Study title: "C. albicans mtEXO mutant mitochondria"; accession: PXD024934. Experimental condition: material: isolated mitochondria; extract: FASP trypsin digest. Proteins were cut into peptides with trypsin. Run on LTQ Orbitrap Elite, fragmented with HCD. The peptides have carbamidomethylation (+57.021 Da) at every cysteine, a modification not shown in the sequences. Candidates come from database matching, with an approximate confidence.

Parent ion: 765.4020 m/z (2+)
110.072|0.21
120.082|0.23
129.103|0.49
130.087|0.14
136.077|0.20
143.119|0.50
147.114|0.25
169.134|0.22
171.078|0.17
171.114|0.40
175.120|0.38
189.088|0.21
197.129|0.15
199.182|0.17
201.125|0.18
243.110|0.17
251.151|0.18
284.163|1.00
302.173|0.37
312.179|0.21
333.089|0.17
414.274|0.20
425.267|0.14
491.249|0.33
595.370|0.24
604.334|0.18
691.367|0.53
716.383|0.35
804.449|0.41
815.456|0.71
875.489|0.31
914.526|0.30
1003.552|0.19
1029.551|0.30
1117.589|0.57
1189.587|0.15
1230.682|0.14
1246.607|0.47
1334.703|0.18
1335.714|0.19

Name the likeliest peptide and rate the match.
GILGCDVGYGLLHR
How sure: confident

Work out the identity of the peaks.
110.072: Imm-H | 136.077: Imm-Y | 143.119: a(2) | 171.114: b(2) | 175.120: y(1) | 312.179: y(2) | 333.089: int. GCD | 425.267: y(3) | 595.370: y(5) | 815.456: y(7) | 914.526: y(8) | 1029.551: y(9) | 1189.587: y(10) | 1246.607: y(11)

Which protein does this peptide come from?
PDZ GRASP-type domain-containing protein (CAALFM_C103690WA, A0A1D8PD30), residues 214 to 227.